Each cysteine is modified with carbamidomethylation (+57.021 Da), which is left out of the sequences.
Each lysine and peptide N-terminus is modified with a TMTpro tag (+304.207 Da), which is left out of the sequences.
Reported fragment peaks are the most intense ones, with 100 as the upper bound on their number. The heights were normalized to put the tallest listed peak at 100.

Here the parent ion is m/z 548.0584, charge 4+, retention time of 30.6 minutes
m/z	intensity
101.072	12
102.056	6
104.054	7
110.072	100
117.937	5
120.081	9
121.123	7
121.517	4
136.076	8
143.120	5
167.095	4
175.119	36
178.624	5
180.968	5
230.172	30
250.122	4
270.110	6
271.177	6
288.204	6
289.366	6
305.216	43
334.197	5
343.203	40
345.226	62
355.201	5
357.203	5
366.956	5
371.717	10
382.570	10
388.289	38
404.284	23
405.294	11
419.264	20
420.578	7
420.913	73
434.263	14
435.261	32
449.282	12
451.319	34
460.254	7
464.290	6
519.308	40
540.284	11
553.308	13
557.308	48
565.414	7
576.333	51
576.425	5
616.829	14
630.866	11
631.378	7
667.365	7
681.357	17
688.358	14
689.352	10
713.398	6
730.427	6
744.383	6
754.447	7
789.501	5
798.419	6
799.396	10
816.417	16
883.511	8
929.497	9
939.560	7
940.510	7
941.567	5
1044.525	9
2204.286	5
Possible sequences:
#1 VDGHKDIQMPDGIR [secure]
Molecular formula: C82[13C]14H159N23[15N]4O28S | Theoretical neutral mass: 2188.1920 Da | Matched intensity: 56% | Protein: Cytoplasmic dynein 1 heavy chain 1 (Dync1h1, Q9JHU4) | Position in protein: 4286-4299
Matched peaks: 110.072 imm. H, 420.913 b6+++, 345.226 y3, 576.333 b3, 557.308 y5, 305.216 intact tag, 519.308 b2, 175.119 y1, 404.284 b1, 816.417 y7, 688.358 y6, 101.072 imm. Q, 630.866 b6++, 540.284 y5-NH3, 382.570 b5+++, 929.497 y8, 1044.525 y9, 104.054 imm. M, 460.254 y4, 713.398 b4, 270.110 internal PDG, 271.177 y2-NH3, 288.204 y2, 357.203 b4++

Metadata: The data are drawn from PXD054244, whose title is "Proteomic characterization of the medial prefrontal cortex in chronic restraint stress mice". Organism: Mus musculus. Sample conditions: material: medial prefrontal cortex. Protein digestion was performed with trypsin. Spectrometer: Orbitrap Fusion Lumos.